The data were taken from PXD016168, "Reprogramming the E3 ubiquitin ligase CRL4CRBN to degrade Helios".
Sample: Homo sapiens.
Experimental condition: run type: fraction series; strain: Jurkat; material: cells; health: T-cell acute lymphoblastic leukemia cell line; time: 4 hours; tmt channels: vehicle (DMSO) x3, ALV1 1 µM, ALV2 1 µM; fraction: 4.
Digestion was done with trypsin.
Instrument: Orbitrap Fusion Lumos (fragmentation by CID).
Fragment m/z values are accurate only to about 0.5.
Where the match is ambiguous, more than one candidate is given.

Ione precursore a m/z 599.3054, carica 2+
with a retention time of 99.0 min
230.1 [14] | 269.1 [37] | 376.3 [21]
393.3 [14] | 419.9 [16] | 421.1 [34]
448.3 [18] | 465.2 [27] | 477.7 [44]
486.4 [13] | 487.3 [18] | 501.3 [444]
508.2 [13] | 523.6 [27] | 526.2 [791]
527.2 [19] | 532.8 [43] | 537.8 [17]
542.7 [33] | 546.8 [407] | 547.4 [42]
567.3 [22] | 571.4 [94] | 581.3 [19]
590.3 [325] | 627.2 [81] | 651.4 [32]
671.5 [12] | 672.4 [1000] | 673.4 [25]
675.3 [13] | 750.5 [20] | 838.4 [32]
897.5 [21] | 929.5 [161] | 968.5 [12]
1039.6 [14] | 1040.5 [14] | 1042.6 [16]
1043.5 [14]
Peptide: [+229.1629]-DLLTPC[+57.0215]YS
Chance of being right: 60%
What each peak is:
ion	m/z
y2	269.1
y4	526.2
y4 iso1	527.2
b3	571.4
precursor-H2O++	590.3
y5	627.2
b4	672.4
b4 iso1	673.4
b6	929.5